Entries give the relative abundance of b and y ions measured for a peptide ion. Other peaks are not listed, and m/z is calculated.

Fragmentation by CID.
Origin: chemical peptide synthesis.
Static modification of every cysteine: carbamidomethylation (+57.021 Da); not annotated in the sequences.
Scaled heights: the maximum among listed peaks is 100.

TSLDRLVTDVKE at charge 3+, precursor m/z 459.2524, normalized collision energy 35
148.060 (1.0) = y1
189.087 (13.0) = b2
276.155 (2.0) = y2
287.153 (1.0) = b5 2+
296.153 (7.0) = y5 2+
343.695 (5.0) = b6 2+
345.687 (3.0) = y6 2+
375.224 (18.0) = y3
393.229 (25.0) = b7 2+
402.229 (3.0) = y7 2+
417.198 (3.0) = b4
443.753 (16.0) = b8 2+
480.280 (2.0) = y8 2+
490.251 (5.0) = y4
501.267 (11.0) = b9 2+
537.793 (19.0) = y9 2+
550.801 (2.0) = b10 2+
573.299 (5.0) = b5
591.298 (35.0) = y5
594.335 (100.0) = y10 2+
614.848 (11.0) = b11 2+
637.851 (14.0) = y11 2+
686.383 (6.0) = b6
690.367 (4.0) = y6
785.452 (4.0) = b7
1100.595 (1.0) = b10

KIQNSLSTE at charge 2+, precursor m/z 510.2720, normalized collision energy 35
148.060 (18.8) = y1
242.186 (6.2) = b2
249.108 (56.2) = y2
336.140 (43.8) = y3
370.245 (43.8) = b3
436.745 (12.5) = b8 2+
449.224 (18.8) = y4
484.288 (25.0) = b4
536.256 (12.5) = y5
571.320 (25.0) = b5
650.299 (43.8) = y6
684.404 (100.0) = b6
771.436 (81.2) = b7
778.358 (12.5) = y7
872.484 (75.0) = b8

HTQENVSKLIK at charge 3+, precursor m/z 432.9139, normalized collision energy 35
147.113 (20.0) = y1
239.114 (16.0) = b2
260.197 (8.0) = y2
294.708 (24.0) = y5 2+
305.633 (20.0) = b5 2+
344.242 (20.0) = y6 2+
355.167 (16.0) = b6 2+
367.172 (12.0) = b3
373.281 (24.0) = y3
398.683 (8.0) = b7 2+
401.263 (44.0) = y7 2+
496.215 (32.0) = b4
501.376 (28.0) = y4
519.272 (32.0) = b9 2+
529.814 (12.0) = y9 2+
575.814 (28.0) = b10 2+
580.338 (60.0) = y10 2+
588.408 (100.0) = y5
610.258 (56.0) = b5
687.476 (16.0) = y6
709.326 (16.0) = b6
796.358 (4.0) = b7
801.519 (4.0) = y7

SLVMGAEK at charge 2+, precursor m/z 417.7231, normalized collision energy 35
201.123 (36.0) = b2
300.192 (15.0) = b3
317.665 (4.0) = y6 2+
374.207 (1.0) = y7 2+
404.214 (9.0) = y4
431.232 (2.0) = b4
535.254 (30.0) = y5
634.323 (100.0) = y6
688.333 (1.0) = b7